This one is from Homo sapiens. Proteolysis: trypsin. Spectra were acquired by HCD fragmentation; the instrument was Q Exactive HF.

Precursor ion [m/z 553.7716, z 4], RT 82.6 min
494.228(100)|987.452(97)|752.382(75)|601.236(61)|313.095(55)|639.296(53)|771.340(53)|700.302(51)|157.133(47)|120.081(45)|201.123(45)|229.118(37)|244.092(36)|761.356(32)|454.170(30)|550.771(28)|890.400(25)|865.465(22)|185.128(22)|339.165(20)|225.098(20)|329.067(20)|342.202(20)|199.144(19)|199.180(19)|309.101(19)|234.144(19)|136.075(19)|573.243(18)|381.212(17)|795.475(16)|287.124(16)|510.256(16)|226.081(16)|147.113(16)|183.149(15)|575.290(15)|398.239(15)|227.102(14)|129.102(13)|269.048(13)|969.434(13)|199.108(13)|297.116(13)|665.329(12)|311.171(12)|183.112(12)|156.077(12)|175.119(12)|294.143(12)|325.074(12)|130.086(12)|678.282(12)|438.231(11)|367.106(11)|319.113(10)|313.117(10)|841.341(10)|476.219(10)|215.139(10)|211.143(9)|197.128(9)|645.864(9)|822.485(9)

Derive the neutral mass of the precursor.
A neutral mass of 2211.057 Da follows from (m/z − 1.00728) × 4.

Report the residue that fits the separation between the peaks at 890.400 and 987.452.
The distance between the peaks is 97.052, which fits the residue mass of proline (P), 97.053.

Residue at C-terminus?
Lysine [K].

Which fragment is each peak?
{"120.081": "immonium F", "129.102": "y1-H2O", "130.086": "y1-NH3", "136.075": "immonium Y", "147.113": "y1", "157.133": "int(AI-CO)", "183.149": "int(LP-CO)", "185.128": "int(AI)", "199.108": "int(PE-CO)", "201.123": "int(LD-CO)", "211.143": "int(LP)", "225.098": "b2", "227.102": "int(PE)", "229.118": "int(LD)", "342.202": "int(ILD)", "438.231": "y3", "454.170": "b4", "494.228": "y8++", "550.771": "y9++", "573.243": "a5", "575.290": "y4", "601.236": "b5", "678.282": "int(PEGEHQ)", "700.302": "b6", "761.356": "y6", "771.340": "b7", "890.400": "y7", "969.434": "y8-H2O", "987.452": "y8"}

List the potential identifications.
SHNDFVAILDLPEGEHQYK
Confidence: confident

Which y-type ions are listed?
y1, y3, y4, y6, y7, y8 and y9.

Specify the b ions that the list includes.
b2, b4, b5, b6 and b7.

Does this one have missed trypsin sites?
It has none.